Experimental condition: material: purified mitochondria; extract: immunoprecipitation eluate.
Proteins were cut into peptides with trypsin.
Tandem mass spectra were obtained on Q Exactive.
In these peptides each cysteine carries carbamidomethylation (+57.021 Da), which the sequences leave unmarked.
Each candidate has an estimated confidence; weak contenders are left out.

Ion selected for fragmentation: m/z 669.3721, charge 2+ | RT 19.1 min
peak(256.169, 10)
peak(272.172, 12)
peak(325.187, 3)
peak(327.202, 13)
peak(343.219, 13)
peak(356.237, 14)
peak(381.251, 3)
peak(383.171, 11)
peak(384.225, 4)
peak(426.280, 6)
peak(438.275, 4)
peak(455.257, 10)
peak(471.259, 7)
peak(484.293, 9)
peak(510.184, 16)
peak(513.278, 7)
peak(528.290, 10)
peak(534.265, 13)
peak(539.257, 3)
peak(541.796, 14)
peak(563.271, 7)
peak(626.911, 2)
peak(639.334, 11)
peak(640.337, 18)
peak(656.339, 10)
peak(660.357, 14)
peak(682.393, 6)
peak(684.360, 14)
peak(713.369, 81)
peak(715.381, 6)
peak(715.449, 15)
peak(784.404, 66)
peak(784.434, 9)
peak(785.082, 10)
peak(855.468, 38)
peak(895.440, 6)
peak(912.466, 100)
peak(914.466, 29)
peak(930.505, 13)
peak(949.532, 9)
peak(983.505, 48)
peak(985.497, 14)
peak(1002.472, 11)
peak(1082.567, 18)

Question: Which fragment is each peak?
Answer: {"y_2 +PR": 272.172, "y_5 +GAA": 471.259, "y_6 +G": 528.290, "y_8 +GA": 656.339, "y_9 +G": 713.369, "y_10 +A": 784.404, "y_12 +GA": 912.466, "y_13 +A": 983.505, "y_14 +V": 1082.567, "y_14++": 541.796, "b_3 +ALA": 256.169, "b_9": 682.393, "y_12-NH3": 895.440, "p-H2O++": 660.357}

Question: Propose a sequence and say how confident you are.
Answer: ALAVAGAAGGAGGAAPR [99%]

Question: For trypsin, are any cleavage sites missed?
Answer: There are none.

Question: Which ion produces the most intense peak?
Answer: m/z 912.466 corresponds to y_12, i.e. the last 12 residues (GAAGGAGGAAPR), charge 1+.

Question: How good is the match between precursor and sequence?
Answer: The calculated m/z equals 669.3678; accordingly, the error equals +6.3 ppm.